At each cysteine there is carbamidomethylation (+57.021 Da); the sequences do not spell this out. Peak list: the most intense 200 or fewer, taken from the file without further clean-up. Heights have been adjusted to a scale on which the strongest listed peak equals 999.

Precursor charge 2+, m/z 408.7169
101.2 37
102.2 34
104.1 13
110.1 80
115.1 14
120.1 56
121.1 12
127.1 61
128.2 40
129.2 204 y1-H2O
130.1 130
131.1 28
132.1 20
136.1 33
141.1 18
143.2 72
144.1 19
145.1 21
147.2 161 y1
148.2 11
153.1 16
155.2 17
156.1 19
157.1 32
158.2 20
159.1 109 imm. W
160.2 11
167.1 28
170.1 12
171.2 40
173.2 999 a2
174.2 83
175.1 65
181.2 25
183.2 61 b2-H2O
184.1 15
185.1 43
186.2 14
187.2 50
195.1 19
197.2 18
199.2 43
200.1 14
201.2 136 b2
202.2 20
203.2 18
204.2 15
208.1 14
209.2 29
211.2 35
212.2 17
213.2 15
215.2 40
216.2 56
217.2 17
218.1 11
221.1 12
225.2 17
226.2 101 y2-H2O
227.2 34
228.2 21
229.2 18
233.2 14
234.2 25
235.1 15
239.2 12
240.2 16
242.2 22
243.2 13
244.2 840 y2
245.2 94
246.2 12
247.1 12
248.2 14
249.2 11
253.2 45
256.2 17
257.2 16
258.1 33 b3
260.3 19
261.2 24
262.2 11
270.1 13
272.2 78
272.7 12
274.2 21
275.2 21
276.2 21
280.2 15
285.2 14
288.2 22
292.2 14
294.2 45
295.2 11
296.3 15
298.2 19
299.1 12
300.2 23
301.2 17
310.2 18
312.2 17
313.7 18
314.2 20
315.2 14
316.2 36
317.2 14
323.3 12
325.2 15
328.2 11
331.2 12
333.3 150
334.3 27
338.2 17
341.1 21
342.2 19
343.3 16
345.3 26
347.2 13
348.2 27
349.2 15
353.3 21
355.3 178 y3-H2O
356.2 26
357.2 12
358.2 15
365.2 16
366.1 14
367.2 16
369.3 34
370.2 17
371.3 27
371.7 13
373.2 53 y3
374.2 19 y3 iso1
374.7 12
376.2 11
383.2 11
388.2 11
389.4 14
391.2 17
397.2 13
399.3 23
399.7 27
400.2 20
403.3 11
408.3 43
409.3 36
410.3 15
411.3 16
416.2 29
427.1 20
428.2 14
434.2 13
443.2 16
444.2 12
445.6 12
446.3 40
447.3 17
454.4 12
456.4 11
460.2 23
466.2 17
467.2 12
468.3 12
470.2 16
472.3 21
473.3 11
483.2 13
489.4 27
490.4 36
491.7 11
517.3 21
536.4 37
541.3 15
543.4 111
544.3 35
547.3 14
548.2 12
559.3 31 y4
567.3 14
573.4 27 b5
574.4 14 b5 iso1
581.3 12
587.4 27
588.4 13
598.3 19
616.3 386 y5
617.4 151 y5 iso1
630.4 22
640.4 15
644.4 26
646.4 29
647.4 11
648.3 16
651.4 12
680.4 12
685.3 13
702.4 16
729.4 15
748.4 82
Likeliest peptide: SLGWEPK
Estimated probability: 99%
Modified residues: none
Theoretical neutral mass: 815.4178 Da
Precursor error: +1.8 ppm
Explained intensity: 44%
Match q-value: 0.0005
Species: Nitrosopumilus maritimus

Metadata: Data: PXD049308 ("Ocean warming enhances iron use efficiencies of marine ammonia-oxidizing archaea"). Organism(s): Nitrosopumilus maritimus SCM1. The sample: strain: SCM1; material: whole cells; medium: trace metal clean medium with 1 mM ammonia. Enzymatic digestion was performed using trypsin. Instrument = Orbitrap Fusion. The fragment scans are low resolution (about ±0.5 m/z).